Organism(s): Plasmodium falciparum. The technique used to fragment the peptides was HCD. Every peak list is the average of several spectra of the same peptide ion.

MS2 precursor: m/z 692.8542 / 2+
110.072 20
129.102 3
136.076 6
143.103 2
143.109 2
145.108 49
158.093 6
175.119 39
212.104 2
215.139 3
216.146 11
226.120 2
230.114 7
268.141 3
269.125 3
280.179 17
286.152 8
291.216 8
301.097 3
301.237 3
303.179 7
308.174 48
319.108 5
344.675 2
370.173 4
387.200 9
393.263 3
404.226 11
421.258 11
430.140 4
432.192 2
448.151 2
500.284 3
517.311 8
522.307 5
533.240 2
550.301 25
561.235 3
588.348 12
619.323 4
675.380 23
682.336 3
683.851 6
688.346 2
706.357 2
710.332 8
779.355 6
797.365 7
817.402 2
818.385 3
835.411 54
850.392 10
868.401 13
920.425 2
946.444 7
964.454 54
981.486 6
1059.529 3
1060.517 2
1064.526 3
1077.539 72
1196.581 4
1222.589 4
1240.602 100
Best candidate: (itraq4)-YLEC(cam)SALTQR (confidence 0.99)
Bonds covered: 9 of 9
Fragment annotation: 136.076 is imm Y, 145.108 is whole tag, 158.093 is y(1)-NH3, 175.119 is y(1), 212.104 is int(TQ-H2O), 215.139 is int(LT), 230.114 is int(TQ), 280.179 is a(1), 286.152 is y(2)-NH3, 301.097 is int(C(cam)SA-H2O), 303.179 is y(2), 308.174 is b(1), 319.108 is int(C(cam)SA), 387.200 is y(3)-NH3, 393.263 is a(2), 404.226 is y(3), 421.258 is b(2), 432.192 is int(C(cam)SAL), 448.151 is int(EC(cam)SA), 500.284 is y(4)-NH3, 517.311 is y(4), 522.307 is a(3), 550.301 is b(3), 588.348 is y(5), 675.380 is y(6), 682.336 is a(4), 683.851 is p-H2O++, 710.332 is b(4), 779.355 is b(5)-H2O, 797.365 is b(5), 817.402 is y(7)-H2O, 818.385 is y(7)-NH3, 835.411 is y(7), 850.392 is b(6)-H2O, 868.401 is b(6), 946.444 is y(8)-H2O, 964.454 is y(8), 981.486 is b(7), 1059.529 is y(9)-H2O, 1060.517 is y(9)-NH3, 1064.526 is b(8)-H2O, 1077.539 is y(9)